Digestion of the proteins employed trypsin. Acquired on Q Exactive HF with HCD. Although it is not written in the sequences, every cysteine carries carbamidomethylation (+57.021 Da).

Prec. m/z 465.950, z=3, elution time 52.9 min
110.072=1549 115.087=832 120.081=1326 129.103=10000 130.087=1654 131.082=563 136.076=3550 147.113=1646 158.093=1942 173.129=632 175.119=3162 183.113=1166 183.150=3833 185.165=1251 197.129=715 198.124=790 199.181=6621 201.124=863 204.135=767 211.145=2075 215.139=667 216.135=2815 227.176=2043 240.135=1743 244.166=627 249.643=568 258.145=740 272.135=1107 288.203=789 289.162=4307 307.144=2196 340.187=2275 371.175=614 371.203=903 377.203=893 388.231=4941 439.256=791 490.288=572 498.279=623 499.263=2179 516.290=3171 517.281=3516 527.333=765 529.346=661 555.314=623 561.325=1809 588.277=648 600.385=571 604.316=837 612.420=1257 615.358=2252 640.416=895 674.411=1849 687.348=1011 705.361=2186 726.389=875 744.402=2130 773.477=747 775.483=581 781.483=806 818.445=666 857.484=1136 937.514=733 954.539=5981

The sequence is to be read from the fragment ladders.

Precursor record: m/z 465.950 | charge 3+ | neutral mass 1394.828 Da.

Start at 19.018 (water plus a proton) and follow the y series from the C-terminus:
y1 175.119: +156.101 = R
y? 289.162: +114.043 = possibly N, or G + G
y? 388.231: +99.069 = V
y? 516.290: +128.059 = Q
y? 615.358: +99.068 = V
y? 744.402: +129.044 = E
y? 857.484: +113.082 = L/I
y? 954.539: +97.055 = P
Intact peptide (MH+) less the final y ion: 441.30 = a gap that this step does not resolve

For the b series, read from the N-terminus and start from a proton (1.007):
b2 227.176: +226.169 = possibly L/I + L/I
b? 781.483: +554.307 = a gap that this step does not resolve

b 227.176 plus y 954.539 differs from the neutral mass plus two protons by 215.13 = tentatively K + S, order unknown

From these steps alone: [226.169 Da][215.13 Da]PLEVQV[114.043 Da]R. L = Leu or Ile.

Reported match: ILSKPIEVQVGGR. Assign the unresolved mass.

226.169 Da is IL, whose residues add up to 226.168.
215.13 Da is SK, whose residues add up to 215.127.
114.043 Da is GG, whose residues add up to 114.043.
Total: 1394.825 Da calculated, 1394.828 Da from the precursor.

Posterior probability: 0.99
Fragment assignments: a2 199.18; y9 954.54; y4 388.23; y3 289.16; y5 516.29; y1 175.12; PIE internal 340.19; y6 615.36; y5-17 499.26; y7 744.40; b2 227.18; y1-17 158.09; y8 857.48; y3-17 272.14; y4-17 371.20; y7-18 726.39; b7 781.48; PIEV internal 439.26; y9-17 937.51
Likely interfering peptide: ILTSPLCK/2 at m/z 466.27, with y1 147.11; y2 307.14; y4 517.28; y5 604.32; y6 705.36; y7 818.45